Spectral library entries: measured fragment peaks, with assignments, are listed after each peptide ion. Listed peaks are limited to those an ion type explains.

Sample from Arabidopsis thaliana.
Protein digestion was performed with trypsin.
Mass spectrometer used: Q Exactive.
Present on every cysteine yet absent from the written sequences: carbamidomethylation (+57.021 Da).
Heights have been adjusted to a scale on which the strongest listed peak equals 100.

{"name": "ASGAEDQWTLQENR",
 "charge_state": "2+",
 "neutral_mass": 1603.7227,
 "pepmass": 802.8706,
 "peaks": [[529.255,7,"y(8)-NH3^2"],[546.267,43,"y(4)"],[659.351,31,"y(5)"],[743.380,11,"y(6)-NH3"],[760.403,96,"y(6)"],[946.481,100,"y(7)"],[1057.516,24,"y(8)-NH3"],[1074.541,57,"y(8)"],[1189.566,68,"y(9)"],[1318.611,59,"y(10)"]]}
Probability correct: 99%

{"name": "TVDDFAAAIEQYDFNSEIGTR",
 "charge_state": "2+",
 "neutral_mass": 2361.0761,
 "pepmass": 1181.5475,
 "peaks": [[333.189,7,"y(3)"],[446.282,8,"y(4)"],[631.279,8,"b(6)-H2O"],[662.351,6,"y(6)"],[773.348,10,"b(8)-H2O"],[776.396,6,"y(7)"],[923.459,21,"y(8)"],[1038.482,19,"y(9)"],[1201.558,22,"y(10)"],[1329.617,23,"y(11)"],[1458.659,100,"y(12)"],[1571.751,91,"y(13)"],[1642.772,79,"y(14)"],[1713.812,68,"y(15)"]]}
Probability correct: 99%

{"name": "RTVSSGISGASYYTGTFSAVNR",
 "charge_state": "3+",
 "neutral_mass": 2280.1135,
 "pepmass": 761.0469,
 "peaks": [[414.223,9,"b(9)-H2O^2"],[423.235,5,"b(9)^2"],[459.269,10,"y(4)"],[493.262,11,"b(11)-H2O^2"],[502.263,6,"b(11)^2"],[546.303,25,"y(5)"],[574.793,4,"b(12)-H2O^2"],[588.316,18,"b(6)"],[673.407,6,"a(7)"],[693.371,27,"y(6)"],[701.401,27,"b(7)"],[788.438,10,"b(8)"],[794.420,28,"y(7)"],[833.431,7,"y(8)-H2O"],[845.457,23,"b(9)"],[851.442,77,"y(8)"],[916.488,23,"b(10)"],[934.479,14,"y(9)-H2O"],[952.490,100,"y(9)"],[975.528,7,"a(11)"],[985.514,42,"b(11)-H2O"],[1003.519,50,"b(11)"],[1097.548,9,"y(10)-H2O"],[1115.557,82,"y(10)"],[1138.594,34,"a(12)"],[1166.586,84,"b(12)"],[1278.617,25,"y(11)"],[1329.646,21,"b(13)"],[1365.651,11,"y(12)"]]}
Probability correct: 99%